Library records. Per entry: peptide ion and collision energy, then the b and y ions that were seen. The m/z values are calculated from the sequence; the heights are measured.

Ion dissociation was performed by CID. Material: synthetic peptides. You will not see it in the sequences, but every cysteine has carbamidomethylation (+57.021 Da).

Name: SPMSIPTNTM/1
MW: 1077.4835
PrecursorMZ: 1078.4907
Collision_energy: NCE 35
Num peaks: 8
516.249 4 b(5)
563.249 100 y(5)
676.333 7 y(6)
714.349 2 b(7)
763.365 2 y(7)
828.392 2 b(8)
894.406 5 y(8)
929.440 6 b(9)

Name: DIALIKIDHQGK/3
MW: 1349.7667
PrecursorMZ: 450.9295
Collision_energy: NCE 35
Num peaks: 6
229.118 6 b(2)
300.155 2 b(3)
413.239 3 b(4)
469.775 6 y(8) 2+
526.324 13 b(5)
561.835 100 y(10) 2+

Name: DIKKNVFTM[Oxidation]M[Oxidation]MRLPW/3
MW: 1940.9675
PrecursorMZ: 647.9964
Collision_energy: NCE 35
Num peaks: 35
205.097 9 y(1)
229.118 3 b(2)
300.179 1 b(5) 2+
302.150 39 y(2)
351.691 2 y(5) 2+
357.213 2 b(3)
415.234 9 y(3)
423.248 5 b(7) 2+
425.209 3 y(6) 2+
473.771 2 b(8) 2+
485.308 6 b(4)
498.727 9 y(7) 2+
547.289 23 b(9) 2+
549.251 8 y(8) 2+
571.335 17 y(4)
599.351 11 b(5)
620.807 84 b(10) 2+
622.785 10 y(9) 2+
672.319 2 y(10) 2+
686.327 3 b(11) 2+
698.420 11 b(6)
702.376 17 y(5)
729.341 3 y(11) 2+
764.378 25 b(12) 2+
793.388 25 y(12) 2+
820.920 100 b(13) 2+
845.488 10 b(7)
849.411 23 y(6)
857.435 47 y(13) 2+
869.446 19 b(14) 2+
913.978 2 y(14) 2+
946.536 5 b(8)
996.446 8 y(7)
1093.571 2 b(9)
1097.494 7 y(8)

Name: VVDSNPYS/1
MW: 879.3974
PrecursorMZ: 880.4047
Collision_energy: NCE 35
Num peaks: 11
269.113 3 y(2)
314.171 11 b(3)
366.166 46 y(3)
401.203 2 b(4)
480.209 26 y(4)
515.246 100 b(5)
567.241 9 y(5)
612.299 11 b(6)
682.268 17 y(6)
775.362 51 b(7)
781.336 1 y(7)

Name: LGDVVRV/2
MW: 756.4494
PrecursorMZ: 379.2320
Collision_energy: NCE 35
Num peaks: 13
118.086 2 y(1)
171.113 37 b(2)
274.187 22 y(2)
286.140 39 b(3)
294.179 3 y(5) 2+
320.692 35 b(6) 2+
373.256 81 y(3)
385.208 11 b(4)
472.324 35 y(4)
484.277 9 b(5)
587.351 100 y(5)
640.378 13 b(6)
644.373 66 y(6)

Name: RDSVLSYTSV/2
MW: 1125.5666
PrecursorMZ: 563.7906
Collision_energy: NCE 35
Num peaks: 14
205.118 40 y(2)
306.166 30 y(3)
411.211 5 b(7) 2+
458.236 22 b(4)
461.735 35 b(8) 2+
469.229 30 y(4)
505.251 48 b(9) 2+
556.261 32 y(5)
571.320 55 b(5)
658.352 43 b(6)
669.345 20 y(6)
821.415 73 b(7)
922.463 100 b(8)
1009.495 18 b(9)